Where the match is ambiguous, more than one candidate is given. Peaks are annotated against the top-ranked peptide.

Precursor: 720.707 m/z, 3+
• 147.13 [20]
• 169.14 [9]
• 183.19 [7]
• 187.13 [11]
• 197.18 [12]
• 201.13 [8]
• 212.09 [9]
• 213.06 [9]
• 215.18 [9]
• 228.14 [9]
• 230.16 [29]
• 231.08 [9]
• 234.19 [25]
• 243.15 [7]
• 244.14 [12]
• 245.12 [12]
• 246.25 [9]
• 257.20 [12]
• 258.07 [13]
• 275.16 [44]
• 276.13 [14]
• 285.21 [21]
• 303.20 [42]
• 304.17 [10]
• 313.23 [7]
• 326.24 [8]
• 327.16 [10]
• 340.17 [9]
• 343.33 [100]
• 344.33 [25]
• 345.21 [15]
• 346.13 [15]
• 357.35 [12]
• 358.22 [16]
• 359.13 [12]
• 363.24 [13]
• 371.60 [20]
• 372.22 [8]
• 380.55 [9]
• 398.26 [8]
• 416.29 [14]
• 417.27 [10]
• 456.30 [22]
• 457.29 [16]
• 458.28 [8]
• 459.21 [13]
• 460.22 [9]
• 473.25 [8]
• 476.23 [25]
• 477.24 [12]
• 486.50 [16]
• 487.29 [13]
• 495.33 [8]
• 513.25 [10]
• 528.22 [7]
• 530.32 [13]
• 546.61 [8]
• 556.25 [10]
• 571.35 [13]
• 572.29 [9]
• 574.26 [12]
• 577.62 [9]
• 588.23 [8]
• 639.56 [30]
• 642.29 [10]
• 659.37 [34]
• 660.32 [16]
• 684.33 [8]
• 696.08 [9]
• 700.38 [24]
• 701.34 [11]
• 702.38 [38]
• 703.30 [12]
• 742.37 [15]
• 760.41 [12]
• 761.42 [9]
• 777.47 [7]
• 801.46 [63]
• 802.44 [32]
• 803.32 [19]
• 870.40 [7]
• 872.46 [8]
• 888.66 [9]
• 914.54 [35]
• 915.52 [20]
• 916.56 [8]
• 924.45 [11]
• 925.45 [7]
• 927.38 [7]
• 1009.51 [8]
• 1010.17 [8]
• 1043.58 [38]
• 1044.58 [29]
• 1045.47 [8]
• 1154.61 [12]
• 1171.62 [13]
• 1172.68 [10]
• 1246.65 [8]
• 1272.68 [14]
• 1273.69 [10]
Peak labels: y1 147.13; y2-H2O 228.14; a2 275.16; b2-H2O 285.21; b2 303.20; y3-NH3 326.24; y3 343.33; b3-H2O 398.26; b3 416.29; y4 456.30; b4-NH3 or y9-H2O(2+) 513.25; b4 530.32; y5 571.35; b5-NH3 642.29; b5 659.37; b5+i 660.32; y6 700.38; y6+i 701.34; b6-H2O or y13-H2O(2+) 742.37; b6 760.41; y7 801.46; y7+i 802.44; b7-H2O 870.40; y8 914.54; y8+i 915.52; y9 1043.58; y9+i 1044.58; y10-NH3 1154.61; y10 1171.62; y10+i 1172.68; b10 1246.65; y11 1272.68; y11+i 1273.69
Assignment: [Acetyl]-LFLNETQTQEITEDIPVK (confidence 65%)
Observed mass: 2159.099 Da

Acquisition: The study covers Homo sapiens and Mus musculus. Recorded for this sample: extract: in-gel tryptic digest. Proteolytic enzyme: trypsin. Instrument: Orbitrap Fusion Lumos (fragmentation by HCD). Fragment tolerance: 0.5 m/z.